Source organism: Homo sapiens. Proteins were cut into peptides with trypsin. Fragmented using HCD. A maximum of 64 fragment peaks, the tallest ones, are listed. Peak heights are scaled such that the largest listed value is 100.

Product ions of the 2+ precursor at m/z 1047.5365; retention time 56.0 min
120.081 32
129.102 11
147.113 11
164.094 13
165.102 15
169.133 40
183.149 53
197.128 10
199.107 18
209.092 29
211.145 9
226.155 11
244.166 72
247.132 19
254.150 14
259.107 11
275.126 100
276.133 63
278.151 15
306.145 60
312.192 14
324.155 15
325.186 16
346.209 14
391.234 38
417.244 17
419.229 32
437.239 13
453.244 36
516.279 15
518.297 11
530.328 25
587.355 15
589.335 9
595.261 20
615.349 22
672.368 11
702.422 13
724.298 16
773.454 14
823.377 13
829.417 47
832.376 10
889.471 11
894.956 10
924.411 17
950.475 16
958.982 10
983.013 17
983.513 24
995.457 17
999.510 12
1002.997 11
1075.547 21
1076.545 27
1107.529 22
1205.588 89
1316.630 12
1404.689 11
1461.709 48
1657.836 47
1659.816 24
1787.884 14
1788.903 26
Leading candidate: EPPLPVGAQPLATVEGMEMK
Reliability: very high, 99%
PTMs: none
Chemical formula: C92H152N22O29S2
Calculated mass: 2093.0537 Da
Error: +2.3 ppm
Organism: Homo sapiens
Precursor neutral mass: 2093.058 Da
Ion assignments:
  129.102 y1-18
  147.113 y1
  199.107 a2
  209.092 b2-18
  254.150 int(PVG)
  278.151 y2
  306.145 b3-18
  324.155 b3
  325.186 int(PVGA)
  419.229 b4-18
  437.239 b4
  453.244 int(PVGAQ)
  516.279 b5-18
  595.261 y5
  615.349 b6-18
  672.368 b7-18
  724.298 y6
  823.377 y7
  829.417 y16^2
  889.471 b9
  924.411 y8
  983.013 y19^2
  983.513 y19^2 isotope
  995.457 y9
  1205.588 y11
  1316.630 y12-17
  1404.689 y13
  1461.709 y14
  1657.836 y16